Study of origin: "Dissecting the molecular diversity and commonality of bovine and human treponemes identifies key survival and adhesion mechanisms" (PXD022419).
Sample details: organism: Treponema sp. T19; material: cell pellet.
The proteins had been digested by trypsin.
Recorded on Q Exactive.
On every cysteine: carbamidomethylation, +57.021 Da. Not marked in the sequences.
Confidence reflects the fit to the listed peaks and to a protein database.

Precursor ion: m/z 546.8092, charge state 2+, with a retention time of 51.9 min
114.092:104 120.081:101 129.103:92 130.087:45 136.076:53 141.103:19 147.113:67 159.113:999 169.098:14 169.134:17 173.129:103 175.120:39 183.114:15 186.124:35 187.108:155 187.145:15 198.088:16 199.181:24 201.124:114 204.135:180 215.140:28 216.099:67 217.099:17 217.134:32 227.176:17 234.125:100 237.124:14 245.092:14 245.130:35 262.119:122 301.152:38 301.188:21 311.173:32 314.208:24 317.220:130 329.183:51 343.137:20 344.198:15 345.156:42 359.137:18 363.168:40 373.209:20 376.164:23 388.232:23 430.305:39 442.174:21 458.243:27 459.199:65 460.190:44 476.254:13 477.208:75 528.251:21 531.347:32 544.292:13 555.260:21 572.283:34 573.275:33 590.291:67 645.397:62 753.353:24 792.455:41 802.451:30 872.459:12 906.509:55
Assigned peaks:
  120.081 imm(F)
  129.103 y1-H2O
  130.087 y1-NH3
  147.113 y1
  159.113 a2
  169.098 b2-H2O
  186.124 y2-H2O
  187.108 b2
  187.145 internal TL-CO
  198.088 internal NT-H2O
  199.181 internal LI-CO
  204.135 y2
  215.140 internal TL
  216.099 internal NT
  227.176 internal LI
  234.125 internal NF-CO
  262.119 internal NF
  301.152 b3
  311.173 internal NTL-H2O
  317.220 y3
  329.183 internal NTL
  345.156 internal FNT-H2O
  363.168 internal FNT
  376.164 internal NFN
  430.305 y4
  476.254 internal FNTL
  477.208 internal NFNT
  531.347 y5
  645.397 y6
  872.459 b8-NH3
  906.509 y8
Likeliest peptide: SVNFNTLIGK 0.99
Monoisotopic mass: 1091.5975 Da | Bond coverage: 8 of 9 | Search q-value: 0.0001 | Precursor neutral mass: 1091.604 Da